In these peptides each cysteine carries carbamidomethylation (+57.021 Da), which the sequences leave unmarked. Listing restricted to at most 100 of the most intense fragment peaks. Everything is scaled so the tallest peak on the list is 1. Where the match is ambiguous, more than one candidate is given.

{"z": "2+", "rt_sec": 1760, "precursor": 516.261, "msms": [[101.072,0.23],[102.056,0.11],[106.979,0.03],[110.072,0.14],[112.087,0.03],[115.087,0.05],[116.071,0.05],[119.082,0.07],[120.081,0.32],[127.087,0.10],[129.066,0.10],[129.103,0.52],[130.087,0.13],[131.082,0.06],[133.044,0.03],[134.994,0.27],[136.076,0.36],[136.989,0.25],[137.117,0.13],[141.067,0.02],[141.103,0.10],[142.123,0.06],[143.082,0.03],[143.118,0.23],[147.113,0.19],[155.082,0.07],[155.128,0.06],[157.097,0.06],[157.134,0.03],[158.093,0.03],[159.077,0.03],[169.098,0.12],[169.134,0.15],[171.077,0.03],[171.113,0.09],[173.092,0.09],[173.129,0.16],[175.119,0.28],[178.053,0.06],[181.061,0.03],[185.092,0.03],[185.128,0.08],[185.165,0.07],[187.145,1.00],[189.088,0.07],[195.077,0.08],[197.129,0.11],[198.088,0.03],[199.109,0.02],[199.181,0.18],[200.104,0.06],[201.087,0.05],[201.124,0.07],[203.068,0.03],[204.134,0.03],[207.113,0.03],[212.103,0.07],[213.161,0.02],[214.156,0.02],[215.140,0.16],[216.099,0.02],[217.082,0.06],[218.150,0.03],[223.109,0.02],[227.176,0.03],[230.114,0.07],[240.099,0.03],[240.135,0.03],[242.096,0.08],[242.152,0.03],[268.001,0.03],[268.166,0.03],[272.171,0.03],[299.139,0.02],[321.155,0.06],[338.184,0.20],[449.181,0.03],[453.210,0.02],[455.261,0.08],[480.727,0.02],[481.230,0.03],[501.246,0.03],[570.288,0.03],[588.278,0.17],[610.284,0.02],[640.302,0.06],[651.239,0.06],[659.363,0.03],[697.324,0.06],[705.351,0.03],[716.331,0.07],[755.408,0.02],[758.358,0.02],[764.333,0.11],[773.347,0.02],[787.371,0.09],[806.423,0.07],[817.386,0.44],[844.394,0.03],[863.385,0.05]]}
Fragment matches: 101.07 (imm. Q) | 112.09 (imm. R-NH3) | 136.08 (imm. Y) | 158.09 (y1-NH3+) | 175.12 (y1+) | 187.15 (a2+) | 197.13 (b2-H2O+) | 215.14 (b2+) | 321.16 (y2-NH3+) | 338.18 (y2+) | 501.25 (y3+) | 588.28 (y4+) | 716.33 (y5+) | 817.39 (y6+)
Candidate: TITQSYYR
P(correct): 99%
Mods: none
Formula: C46H70N12O15
Cleavages seen: 6 of 7
Neutral mass: 1030.507 Da
Residues the ladder does not order: T1-I2

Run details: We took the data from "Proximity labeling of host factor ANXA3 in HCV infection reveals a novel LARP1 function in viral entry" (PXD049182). The study looks for host proteins near annexin A3 (ANXA3) in hepatitis C virus-infected hepatoma cells, using BioID2 proximity labeling with SILAC quantification. ANXA3-BioID2 or BioID2-only cells, HCV-infected or uninfected, were biotin-labeled. Recorded for this sample: organism: Homo sapiens; hepatitis C virus; strain: Huh7.5; material: cell lysate streptavidin pull-down; extract: biotinylated proteins, streptavidin enrichment, in-gel trypsin digest. The sample was digested using trypsin. Setup: Q Exactive, HCD.